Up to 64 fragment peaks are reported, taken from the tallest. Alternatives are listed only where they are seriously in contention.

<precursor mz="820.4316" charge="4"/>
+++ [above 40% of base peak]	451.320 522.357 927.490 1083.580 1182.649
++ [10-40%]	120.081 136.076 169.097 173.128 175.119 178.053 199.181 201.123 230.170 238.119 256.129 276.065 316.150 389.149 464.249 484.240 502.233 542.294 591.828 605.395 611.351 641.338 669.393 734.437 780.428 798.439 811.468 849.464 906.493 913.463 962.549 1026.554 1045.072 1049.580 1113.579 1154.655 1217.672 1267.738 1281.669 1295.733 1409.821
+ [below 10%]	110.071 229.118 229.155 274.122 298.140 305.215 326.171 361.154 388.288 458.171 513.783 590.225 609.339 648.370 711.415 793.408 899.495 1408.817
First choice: LGRPSLSSEVGVIIC(+57.02)DISNPASLDEM(+15.99)AK(+304.21), 99%
PTMs: carbamidomethylation on C15, oxidation on M26 and a TMTpro tag on K28; Formula: C133[13C]7H237N35[15N]2O48S2; Intensity explained: 83%; Backbone bonds with an ion: 13 of 27; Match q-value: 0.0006; Taxon: Mus musculus; Neutral mass: 3277.697 Da; Order not shown by the fragments: L1-S7, S8-E9, C15-N19, P20-A21, S22-L23, D24-E25
Fragment annotation:
451.32 y1
522.36 y2
669.39 y3
913.46 y5
1113.58 y7
1281.67 y9
641.34 y9++
711.42 b7
927.49 b9
464.25 b9++
1026.55 b10
513.78 b10++
1083.58 b11
542.29 b11++
1182.65 b12
591.83 b12++
1295.73 b13
648.37 b13++
1408.82 b14
605.40 y3-CH4SO
734.44 y4-CH4SO
780.43 y4-H2O
849.46 y5-CH4SO
962.55 y6-CH4SO
1049.58 y7-CH4SO
1217.67 y9-CH4SO
609.34 y9-CH4SO++
899.50 a9
1154.66 a12
1267.74 a13
169.10 internal-PA
173.13 internal-SL-CO
201.12 internal-SL
229.12 internal-EV
238.12 internal-PAS-H2O
256.13 internal-PAS
274.12 internal-IC(+57.02)
276.07 internal-C(+57.02)D
298.14 internal-SEV-H2O
316.15 internal-SEV
389.15 internal-IC(+57.02)D
484.24 internal-PASLD
502.23 internal-IIC(+57.02)D
305.22 tag ion
1409.82 b14 iso1

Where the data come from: Species listed for the study: Acyrthosiphon pisum and Mus musculus. The study introduces SDC-ACE, an enrichment method for S-palmitoylated peptides based on their co-precipitation with sodium deoxycholate under acidic conditions. It is applied to mouse brain, to six mouse tissues compared by TMTpro labelling, and to brains of diabetic db/db mice versus wild type. The sample: material: tissue membrane protein fraction (pooled TMT mix of six tissues); tmt channels: kidney, heart, brain, liver, brown adipose tissue, white adipose tissue (2 replicates each), tissue mixture; extract: SDC-ACE enriched de-palmitoylated peptides; method: TMTpro labelling, high pH RP fractionation, Orbitrap Exploris 480, HCD; fraction: high pH fraction 04. Digestion enzyme: trypsin. The fragmentation method was HCD.